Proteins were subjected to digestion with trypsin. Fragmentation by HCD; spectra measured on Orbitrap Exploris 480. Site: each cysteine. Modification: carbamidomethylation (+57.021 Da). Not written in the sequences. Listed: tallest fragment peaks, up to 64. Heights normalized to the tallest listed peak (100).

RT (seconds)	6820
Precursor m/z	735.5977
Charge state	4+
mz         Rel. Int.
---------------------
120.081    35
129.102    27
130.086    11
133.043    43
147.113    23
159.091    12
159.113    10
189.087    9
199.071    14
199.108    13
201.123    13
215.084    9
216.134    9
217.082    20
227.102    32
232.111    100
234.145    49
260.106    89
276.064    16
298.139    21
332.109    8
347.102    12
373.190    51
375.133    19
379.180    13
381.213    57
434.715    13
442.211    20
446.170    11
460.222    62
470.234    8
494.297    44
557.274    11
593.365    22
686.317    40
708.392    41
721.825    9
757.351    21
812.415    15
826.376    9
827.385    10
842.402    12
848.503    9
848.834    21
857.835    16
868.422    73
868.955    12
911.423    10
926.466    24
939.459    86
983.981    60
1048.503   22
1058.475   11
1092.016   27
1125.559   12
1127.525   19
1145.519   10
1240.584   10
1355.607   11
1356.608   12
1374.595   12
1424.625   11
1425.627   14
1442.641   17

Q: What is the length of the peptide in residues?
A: Residues: 26.

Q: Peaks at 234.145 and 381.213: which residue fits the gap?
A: The observed gap, 147.068, agrees with the residue mass of phenylalanine (F), 147.068.

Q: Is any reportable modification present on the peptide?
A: No modification to report.

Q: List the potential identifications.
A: CVLSPEASEDDLNRLDSVACDVLFSK
Match probability: 0.99

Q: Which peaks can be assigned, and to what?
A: immonium F (120.081) | y1-H2O (129.102) | y1-NH3 (130.086) | a1 (133.043) | y1 (147.113) | int(SE-CO) (189.087) | int(SE-H2O) (199.071) | int(PE-CO) (199.108) | int(LS) (201.123) | y2-H2O (216.134) | int(SE) (217.082) | int(PE) (227.102) | a2 (232.111) | y2 (234.145) | b2 (260.106) | int(CD) (276.064) | int(PEA) (298.139) | int(SED) (332.109) | int(ACD) (347.102) | b3 (373.190) | int(CDV) (375.133) | y3 (381.213) | y7^2 (434.715) | b4-H2O (442.211) | int(VACD) (446.170) | b4 (460.222) | y8^2 (470.234) | y4 (494.297) | b5 (557.274) | y5 (593.365) | b6 (686.317) | y6 (708.392) | b7 (757.351) | y14^2 (812.415) | b8-H2O (826.376) | y22^3 (827.385) | y7 (868.422) | y15^2 (868.955) | y16^2 (926.466) | y8 (939.459) | y17^2 (983.981) | y18^2 (1048.503) | y19^2 (1092.016) | y10 (1125.559) | y11 (1240.584)